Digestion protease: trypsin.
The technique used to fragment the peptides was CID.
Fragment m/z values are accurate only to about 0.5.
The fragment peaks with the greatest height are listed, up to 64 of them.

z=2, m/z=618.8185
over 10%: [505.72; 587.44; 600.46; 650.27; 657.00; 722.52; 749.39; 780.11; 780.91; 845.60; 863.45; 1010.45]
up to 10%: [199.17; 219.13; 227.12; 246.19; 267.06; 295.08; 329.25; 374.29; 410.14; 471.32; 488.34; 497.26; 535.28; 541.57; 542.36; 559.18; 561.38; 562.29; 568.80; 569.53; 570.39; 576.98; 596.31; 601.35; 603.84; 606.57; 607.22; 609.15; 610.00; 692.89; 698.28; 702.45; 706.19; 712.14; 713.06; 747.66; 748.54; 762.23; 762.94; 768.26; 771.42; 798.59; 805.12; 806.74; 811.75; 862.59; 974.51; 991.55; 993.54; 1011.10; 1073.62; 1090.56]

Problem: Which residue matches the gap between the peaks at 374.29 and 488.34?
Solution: The residue mass of asparagine (N) is 114.04, which matches the gap of 114.05.

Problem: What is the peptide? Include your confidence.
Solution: LLFNVDC[+57.0215]EVK
Confidence: 99%
Other contenders: nothing close

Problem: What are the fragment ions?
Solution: a2 at 199.17; b2 at 227.12; y2 at 246.19; b3 at 374.29; b4-NH3 at 471.32; b4 at 488.34; y8²⁺ at 505.72; y4 at 535.28; y9²⁺ at 562.29; b5-NH3 at 570.39; b5 at 587.44; y5 at 650.27; b6 at 702.45; y6 at 749.39; b7 at 862.59; y7 at 863.45; b8-NH3 at 974.51; b8 at 991.55; y8-NH3 at 993.54; y8 at 1010.45; b9-NH3 at 1073.62; b9 at 1090.56

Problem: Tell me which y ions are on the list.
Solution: y2, y4, y5, y6, y7, y8 and y9.

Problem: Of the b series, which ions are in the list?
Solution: b2, b3, b4, b5, b6, b7, b8 and b9.

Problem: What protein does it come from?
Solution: Hippurate hydrolase (hipO, A0A0H3K820), residues 275 to 284.